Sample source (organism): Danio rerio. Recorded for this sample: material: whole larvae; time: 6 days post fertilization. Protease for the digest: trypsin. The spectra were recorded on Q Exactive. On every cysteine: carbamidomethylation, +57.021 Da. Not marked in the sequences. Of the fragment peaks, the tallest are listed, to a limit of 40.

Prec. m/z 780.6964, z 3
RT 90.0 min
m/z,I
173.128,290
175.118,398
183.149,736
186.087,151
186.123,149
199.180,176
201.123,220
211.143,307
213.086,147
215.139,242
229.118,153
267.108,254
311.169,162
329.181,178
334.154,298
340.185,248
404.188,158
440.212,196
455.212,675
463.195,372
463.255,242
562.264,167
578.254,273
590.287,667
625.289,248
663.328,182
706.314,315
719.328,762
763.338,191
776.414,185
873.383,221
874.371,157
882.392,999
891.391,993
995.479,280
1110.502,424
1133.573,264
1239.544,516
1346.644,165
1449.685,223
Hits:
  EHPDVQGQPIEDLYESVNDR | almost certain
Bonds covered: 13 of 19; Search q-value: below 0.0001; Protein match: Protein ERGIC-53 precursor (lman1, A0AB13A3S9); Protein positions: 303-322; Measured neutral mass: 2339.067 Da
Matched peaks:
mz,ion
175.12,y1
404.19,y3
590.29,y5
719.33,y6
882.39,y7
995.48,y8
1110.50,y9
1239.54,y10
1449.69,y12
267.11,b2
578.25,b5
706.31,b6
763.34,b7
891.39,b8
873.38,b8-H2O
874.37,b8-NH3
183.15,internal PI-CO
186.09,internal QG
201.12,internal DL-CO
211.14,internal PI
213.09,internal PD
229.12,internal DL
340.19,internal PIE
440.21,internal PDVQ
455.21,internal PIED
625.29,internal PDVQGQ